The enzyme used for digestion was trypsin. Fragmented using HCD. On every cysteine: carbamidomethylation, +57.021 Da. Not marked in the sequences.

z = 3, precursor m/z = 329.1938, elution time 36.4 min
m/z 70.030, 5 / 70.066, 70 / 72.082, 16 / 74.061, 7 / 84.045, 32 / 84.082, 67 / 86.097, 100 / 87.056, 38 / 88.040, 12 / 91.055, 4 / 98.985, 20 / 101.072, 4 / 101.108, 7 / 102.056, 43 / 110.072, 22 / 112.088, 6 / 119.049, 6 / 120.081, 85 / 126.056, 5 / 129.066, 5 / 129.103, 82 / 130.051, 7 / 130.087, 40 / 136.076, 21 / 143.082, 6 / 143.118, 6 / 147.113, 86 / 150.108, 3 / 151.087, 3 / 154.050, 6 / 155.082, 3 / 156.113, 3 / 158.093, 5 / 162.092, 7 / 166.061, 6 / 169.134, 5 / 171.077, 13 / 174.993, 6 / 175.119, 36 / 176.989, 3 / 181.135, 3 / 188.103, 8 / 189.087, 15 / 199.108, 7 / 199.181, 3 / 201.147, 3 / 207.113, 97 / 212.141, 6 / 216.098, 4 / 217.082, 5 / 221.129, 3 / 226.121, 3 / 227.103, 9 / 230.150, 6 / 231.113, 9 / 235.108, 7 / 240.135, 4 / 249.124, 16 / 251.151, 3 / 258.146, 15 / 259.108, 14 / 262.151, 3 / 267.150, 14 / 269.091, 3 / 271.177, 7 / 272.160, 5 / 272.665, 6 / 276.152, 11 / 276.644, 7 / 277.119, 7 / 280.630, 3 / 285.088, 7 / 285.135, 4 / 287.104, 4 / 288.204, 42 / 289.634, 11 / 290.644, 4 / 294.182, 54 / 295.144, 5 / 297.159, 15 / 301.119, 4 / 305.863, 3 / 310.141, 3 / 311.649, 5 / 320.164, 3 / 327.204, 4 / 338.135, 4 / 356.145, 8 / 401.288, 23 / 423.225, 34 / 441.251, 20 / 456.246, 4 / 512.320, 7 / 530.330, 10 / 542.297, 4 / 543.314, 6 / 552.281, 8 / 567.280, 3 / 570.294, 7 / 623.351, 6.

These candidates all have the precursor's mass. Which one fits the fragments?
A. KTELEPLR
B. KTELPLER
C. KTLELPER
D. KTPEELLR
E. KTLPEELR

Option D: KTPEELLR. How many b and y ions does each candidate match? 3 for A, 2 for B, 2 for C, 8 for D and 3 for E.

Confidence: very high, 99%
Explained peaks: 70.066 imm P | 74.061 imm T | 84.045 imm E-H2O | 84.082 imm K-NH3 | 86.097 imm L/I | 101.108 a1 | 102.056 imm E | 112.088 imm R-NH3 | 158.093 y1-NH3 | 175.119 y1 | 201.147 y3++ | 212.141 b2-H2O | 230.150 b2 | 271.177 y2-NH3 | 288.204 y2 | 327.204 b3 | 338.135 int(PEE-H2O) | 356.145 int(PEE) | 401.288 y3 | 456.246 b4 | 512.320 y4-H2O | 530.330 y4 | 567.280 b5-H2O